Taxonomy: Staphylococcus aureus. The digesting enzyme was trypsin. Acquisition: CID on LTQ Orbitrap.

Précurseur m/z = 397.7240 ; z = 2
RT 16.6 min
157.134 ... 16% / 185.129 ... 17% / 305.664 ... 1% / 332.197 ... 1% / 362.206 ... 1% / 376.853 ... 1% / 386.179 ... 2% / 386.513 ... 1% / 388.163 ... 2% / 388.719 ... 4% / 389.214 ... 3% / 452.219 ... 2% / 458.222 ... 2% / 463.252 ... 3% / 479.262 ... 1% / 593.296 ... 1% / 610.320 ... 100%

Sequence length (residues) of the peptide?
It has 7 residues.

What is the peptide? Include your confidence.
* AIFNTTK - 95%

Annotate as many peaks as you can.
463.252 y4 | 610.320 y5 +F | 305.664 y5^2 | 362.206 y6^2 +I | 185.129 b2 +AI | 332.197 b3 +F | 593.296 y5-NH3 | 157.134 a2 | 388.719 prec-H2O^2 | 389.214 prec-NH3^2

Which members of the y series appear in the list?
y4, y5 and y6.

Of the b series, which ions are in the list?
b2 and b3.